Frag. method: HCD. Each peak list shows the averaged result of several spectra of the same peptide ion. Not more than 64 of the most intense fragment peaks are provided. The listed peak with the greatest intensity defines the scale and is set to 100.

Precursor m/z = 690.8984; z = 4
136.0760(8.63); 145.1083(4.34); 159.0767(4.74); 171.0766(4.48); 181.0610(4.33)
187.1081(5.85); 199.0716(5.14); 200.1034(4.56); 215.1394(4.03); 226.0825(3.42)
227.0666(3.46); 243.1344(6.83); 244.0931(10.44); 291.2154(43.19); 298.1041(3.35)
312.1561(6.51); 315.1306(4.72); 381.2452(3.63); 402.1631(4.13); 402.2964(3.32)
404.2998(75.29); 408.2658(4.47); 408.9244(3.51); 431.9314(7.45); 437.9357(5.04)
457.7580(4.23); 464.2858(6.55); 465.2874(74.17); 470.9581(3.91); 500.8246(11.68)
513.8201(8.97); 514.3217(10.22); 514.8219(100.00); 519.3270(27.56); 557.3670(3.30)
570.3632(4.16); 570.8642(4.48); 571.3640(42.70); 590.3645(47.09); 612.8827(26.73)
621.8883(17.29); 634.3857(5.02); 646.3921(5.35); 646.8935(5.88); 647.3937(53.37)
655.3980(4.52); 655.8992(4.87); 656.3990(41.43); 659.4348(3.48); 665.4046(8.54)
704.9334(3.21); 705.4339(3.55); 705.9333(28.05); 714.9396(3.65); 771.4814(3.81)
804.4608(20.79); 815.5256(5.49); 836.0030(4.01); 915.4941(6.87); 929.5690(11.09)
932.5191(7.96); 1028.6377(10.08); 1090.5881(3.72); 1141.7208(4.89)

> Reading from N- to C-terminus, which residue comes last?
K (lysine).

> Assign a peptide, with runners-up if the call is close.
[+144.1021]-K[+144.1021]IEGVNVLTSVIESAQDVADLK[+144.1021]
ID confidence: 99%
Alternative assignments: nothing close

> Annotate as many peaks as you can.
145.1083 = intact tag, 159.0767 = internal SA, 187.1081 = internal SV, 200.1034 = internal AQ, 215.1394 = internal LT, 243.1344 = internal IE, 244.0931 = internal QD, 291.2154 = y1, 315.1306 = internal AQD, 402.1631 = internal SAQD, 404.2998 = y2, 408.2658 = b5^2, 457.7580 = y7-18^2, 465.2874 = b6^2, 514.8219 = b7^2, 519.3270 = y3, 571.3640 = b8^2, 590.3645 = y4, 612.8827 = b9-18^2, 621.8883 = b9^2, 656.3990 = b10-18^2, 659.4348 = b3, 665.4046 = b10^2, 705.9333 = b11-18^2, 714.9396 = b11^2, 771.4814 = b12^2, 804.4608 = y6, 815.5256 = b5, 836.0030 = b13^2, 915.4941 = y7-17, 929.5690 = b6, 932.5191 = y7, 1028.6377 = b7, 1090.5881 = y9, 1141.7208 = b8

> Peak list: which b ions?
b3, b5, b6, b7, b8, b9, b10, b11, b12 and b13.

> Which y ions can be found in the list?
y1, y2, y3, y4, y6, y7 and y9.

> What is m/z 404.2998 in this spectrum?
The peak at m/z 404.2998 is assigned to y2, which represents the last 2 residues (LK), charge 1+.